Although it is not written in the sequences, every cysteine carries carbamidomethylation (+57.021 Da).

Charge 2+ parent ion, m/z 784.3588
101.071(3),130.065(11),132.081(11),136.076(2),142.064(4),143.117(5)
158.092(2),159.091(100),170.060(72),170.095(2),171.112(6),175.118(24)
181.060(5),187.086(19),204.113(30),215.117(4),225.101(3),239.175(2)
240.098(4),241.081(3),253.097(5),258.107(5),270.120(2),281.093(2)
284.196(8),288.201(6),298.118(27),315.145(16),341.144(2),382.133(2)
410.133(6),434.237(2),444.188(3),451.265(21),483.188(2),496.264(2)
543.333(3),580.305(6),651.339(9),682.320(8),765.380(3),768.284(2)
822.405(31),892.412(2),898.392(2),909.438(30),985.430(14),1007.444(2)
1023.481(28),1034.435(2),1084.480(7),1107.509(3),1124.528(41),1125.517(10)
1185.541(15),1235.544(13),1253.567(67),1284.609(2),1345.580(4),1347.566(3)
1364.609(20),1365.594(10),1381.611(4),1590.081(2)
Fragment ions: {"175.118": "y1 +R", "288.201": "y2 +I", "451.265": "y3 +Y", "580.305": "y4 +E", "651.339": "y5 +A", "765.380": "y6 +N", "822.405": "y7 +G", "909.438": "y8 +S", "1023.481": "y9 +N", "1124.528": "y10 +T", "1253.567": "y11 +E", "1381.611": "y12 +Q", "315.145": "b2 +WQ", "444.188": "b3 +E", "158.092": "y1-NH3", "434.237": "y3-NH3", "892.412": "y8-NH3", "1107.509": "y10-NH3", "1235.544": "y11-H2O", "1364.609": "y12-NH3", "682.320": "y12-H2O++", "298.118": "b2-NH3", "240.098": "internal QE-H2O", "258.107": "internal QE", "101.071": "imm(Q)", "136.076": "imm(Y)", "159.091": "imm(W)"}
Proposed peptides:
- WQETNSGNAEYIR (prob. 99%)
Formula: C67H98N20O24
Calculated monoisotopic mass: 1566.7063 Da
Explained intensity: 63%
Bond coverage: 12 of 12
Observed mass: 1566.703 Da
Residues whose order the peaks leave open: none

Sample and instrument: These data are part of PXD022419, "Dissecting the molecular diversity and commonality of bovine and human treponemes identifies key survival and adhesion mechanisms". Recorded for this sample: material: cell pellet. Protease used: trypsin. Analysis was carried out on Q Exactive.